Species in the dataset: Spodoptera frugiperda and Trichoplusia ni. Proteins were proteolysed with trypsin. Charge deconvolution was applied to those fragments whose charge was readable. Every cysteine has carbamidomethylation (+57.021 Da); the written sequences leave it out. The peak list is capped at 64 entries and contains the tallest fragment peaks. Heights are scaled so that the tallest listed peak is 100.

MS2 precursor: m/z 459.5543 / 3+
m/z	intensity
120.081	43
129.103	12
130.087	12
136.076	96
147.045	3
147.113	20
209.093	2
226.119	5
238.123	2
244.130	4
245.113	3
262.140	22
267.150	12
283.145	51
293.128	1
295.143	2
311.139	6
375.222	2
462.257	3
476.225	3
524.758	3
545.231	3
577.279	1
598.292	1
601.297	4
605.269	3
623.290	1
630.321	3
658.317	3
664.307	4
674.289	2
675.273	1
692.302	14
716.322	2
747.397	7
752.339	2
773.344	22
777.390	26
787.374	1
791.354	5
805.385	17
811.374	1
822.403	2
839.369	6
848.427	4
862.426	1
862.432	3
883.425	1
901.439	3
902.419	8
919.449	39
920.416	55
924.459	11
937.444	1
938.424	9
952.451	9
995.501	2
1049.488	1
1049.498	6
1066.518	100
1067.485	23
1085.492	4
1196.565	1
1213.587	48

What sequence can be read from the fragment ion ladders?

The precursor, m/z 459.5543 with charge state 3+, has neutral mass 1375.641 Da.

y series, C-terminal end first, starting from the mass of water plus a proton (19.018):
y1 147.113: +128.095 = K
y2 262.140: +115.027 = D
y3 375.222: +113.082 = L/I
y4 462.257: +87.035 = S
y6 747.397: +285.140 = a gap, perhaps E + R, or V + W
y7 862.426: +115.029 = D
y8 919.449: +57.023 = G
y9 1066.518: +147.069 = F
y10 1213.587: +147.069 = F
Subtracting the last y ion from MH+: 163.06 = Y

That gives YFFGD<gap 285.140>SLDK; these steps do not settle the rest. Read L as L or I.

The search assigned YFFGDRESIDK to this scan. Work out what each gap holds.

285.140: RE, 285.144 by calculation
Total: 1375.641 Da calculated, 1375.641 Da from the precursor.

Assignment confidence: 99%
Peak identities:
ion	m/z
y9	1066.518
immonium Y	136.076
a2	283.145
y10	1213.587
immonium F	120.081
y8	919.449
y2	262.140
y1	147.113
y1-NH3	130.087
y1-H2O	129.103
internal FF-CO	267.150
y8-NH3	902.419
y6	747.397
b2	311.139
y2-H2O	244.130
y9-H2O++	524.758
y2-NH3	245.113
y4	462.257
y8-H2O	901.439
internal FGDR	476.225
y3	375.222
internal FF	295.143
y10-NH3	1196.565
y10-H2O++	598.292
y9-NH3	1049.488
y7	862.426
b2-H2O	293.128